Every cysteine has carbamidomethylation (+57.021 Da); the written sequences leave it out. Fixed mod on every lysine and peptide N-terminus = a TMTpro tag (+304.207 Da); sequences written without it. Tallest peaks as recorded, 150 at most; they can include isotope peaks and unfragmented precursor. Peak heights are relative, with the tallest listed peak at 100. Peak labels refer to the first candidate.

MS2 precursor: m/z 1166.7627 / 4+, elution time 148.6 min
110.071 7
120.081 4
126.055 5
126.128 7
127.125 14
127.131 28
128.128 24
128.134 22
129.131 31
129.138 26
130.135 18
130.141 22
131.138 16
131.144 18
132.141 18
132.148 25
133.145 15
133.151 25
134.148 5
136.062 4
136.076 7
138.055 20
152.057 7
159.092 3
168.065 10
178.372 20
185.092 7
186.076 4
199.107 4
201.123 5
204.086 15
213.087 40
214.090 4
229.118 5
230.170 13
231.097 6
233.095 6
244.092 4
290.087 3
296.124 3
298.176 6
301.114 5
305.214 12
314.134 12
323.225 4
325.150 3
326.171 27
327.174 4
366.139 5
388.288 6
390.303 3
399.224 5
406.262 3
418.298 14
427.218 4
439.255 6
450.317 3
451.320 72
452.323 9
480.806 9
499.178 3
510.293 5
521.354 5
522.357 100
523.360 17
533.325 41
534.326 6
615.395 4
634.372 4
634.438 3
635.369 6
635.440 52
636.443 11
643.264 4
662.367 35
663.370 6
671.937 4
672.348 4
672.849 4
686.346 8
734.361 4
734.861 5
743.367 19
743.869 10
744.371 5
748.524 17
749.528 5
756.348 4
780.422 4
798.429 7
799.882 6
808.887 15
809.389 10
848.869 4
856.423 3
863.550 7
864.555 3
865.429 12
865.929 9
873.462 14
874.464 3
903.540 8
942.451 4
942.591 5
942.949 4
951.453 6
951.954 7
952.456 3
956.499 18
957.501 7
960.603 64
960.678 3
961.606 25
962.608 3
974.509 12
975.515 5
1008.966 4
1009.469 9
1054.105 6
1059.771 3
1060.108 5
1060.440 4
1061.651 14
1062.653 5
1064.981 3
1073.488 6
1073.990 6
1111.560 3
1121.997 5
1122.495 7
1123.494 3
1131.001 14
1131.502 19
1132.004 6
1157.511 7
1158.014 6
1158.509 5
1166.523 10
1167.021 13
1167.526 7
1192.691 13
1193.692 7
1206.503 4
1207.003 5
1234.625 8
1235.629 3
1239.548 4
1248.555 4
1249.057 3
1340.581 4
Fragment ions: 451.32 [y(1) +K] | 522.36 [y(2) +A] | 635.44 [y(3) +L] | 748.52 [y(4) +I] | 863.55 [y(5) +D] | 960.60 [y(6) +P] | 480.81 [y(6)^2] | 1061.65 [y(7) +T] | 1192.69 [y(8) +M] | 418.30 [b(1) +I] | 533.33 [b(2) +D] | 662.37 [b(3) +E] | 873.46 [b(5) +PN] | 974.51 [b(6) +T] | 1234.63 [b(8) +PY] | 686.35 [b(9)^2 +H] | 743.37 [b(10)^2 +N] | 808.89 [b(11)^2 +M] | 865.43 [b(12)^2 +I] | 951.45 [b(14)^2 +GD] | 1008.97 [b(15)^2 +D] | 1073.49 [b(16)^2 +E] | 1131.00 [b(17)^2 +D] | 942.59 [y(6)-H2O] | 956.50 [b(6)-H2O] | 734.36 [b(10)-H2O^2] | 734.86 [b(10)-NH3^2] | 799.88 [b(11)-H2O^2] | 942.45 [b(14)-H2O^2] | 1064.98 [b(16)-NH3^2] | 1122.00 [b(17)-H2O^2] | 1157.51 [b(18)-H2O^2] | 1239.55 [b(19)-NH3^2] | 390.30 [a(1)] | 634.37 [a(3)] | 185.09 [internal PD-CO] | 199.11 [internal TP] | 201.12 [internal EV-CO] | 213.09 [internal PD] | 229.12 [internal EV] | 233.10 [internal MT] | 244.09 [internal NE] | 296.12 [internal TPD-H2O] | 301.11 [internal EGN] | 314.13 [internal TPD] | 326.17 [internal PDI] | 427.22 [internal TPDI] | 439.26 [internal PDIL] | 510.29 [internal PDILA] | 643.26 [internal PYHNM] | 756.35 [internal PYHNMI] | 110.07 [imm H] | 136.08 [imm Y] | 305.21 [tag ion] | 126.13 [tag reporter] | 127.13 [tag reporter] | 127.13 [tag reporter] | 128.13 [tag reporter] | 128.13 [tag reporter] | 129.13 [tag reporter] | 129.14 [tag reporter] | 130.14 [tag reporter] | 130.14 [tag reporter] | 131.14 [tag reporter] | 131.14 [tag reporter] | 132.14 [tag reporter] | 132.15 [tag reporter] | 133.15 [tag reporter] | 133.15 [tag reporter] | 134.15 [tag reporter] | 214.09 [internal PD+i] | 327.17 [internal PDI+i] | 452.32 [y(1)+i] | 523.36 [y(2)+i] | 534.33 [b(2)+i] | 636.44 [y(3)+i] | 663.37 [b(3)+i] | 743.87 [b(10)^2+i] | 744.37 [b(10)^2+2i] | 749.53 [y(4)+i] | 809.39 [b(11)^2+i] | 864.56 [y(5)+i] | 865.93 [b(12)^2+i] | 874.46 [b(5)+i] | 942.95 [b(14)-H2O^2+i] | 951.95 [b(14)^2+i] | 952.46 [b(14)^2+2i] | 957.50 [b(6)-H2O+i] | 961.61 [y(6)+i] | 962.61 [y(6)+2i] | 975.52 [b(6)+i] | 1009.47 [b(15)^2+i] | 1062.65 [y(7)+i] | 1073.99 [b(16)^2+i] | 1122.50 [b(17)-H2O^2+i] | 1131.50 [b(17)^2+i] | 1132.00 [b(17)^2+2i] | 1158.01 [b(18)-H2O^2+i] | 1158.51 [b(18)-H2O^2+2i] | 1193.69 [y(8)+i] | 1235.63 [b(8)+i]
Plausible peptides:
#1 IDEPNTPYHNMIGDDEDAYS[+79.9663]DS[+79.9663]EGNEVMTPDILAK	0.65
#2 IDEPNTPYHNMIGDDEDAY[+79.9663]SDS[+79.9663]EGNEVMTPDILAK	0.15
#3 IDEPNTPYHNMIGDDEDAY[+79.9663]S[+79.9663]DSEGNEVMTPDILAK	0.15
The fragments leave the site open.

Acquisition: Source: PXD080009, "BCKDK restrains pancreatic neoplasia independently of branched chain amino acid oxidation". Species sampled: Mus musculus. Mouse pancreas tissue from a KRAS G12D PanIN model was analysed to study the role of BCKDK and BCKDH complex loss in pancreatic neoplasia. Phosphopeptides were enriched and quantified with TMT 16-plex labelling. Recorded for this sample: material: pancreas tissue; extract: phosphopeptide enrichment (Fe-NTA). Digestion was done with trypsin. Run on Orbitrap Fusion Lumos, fragmented with HCD.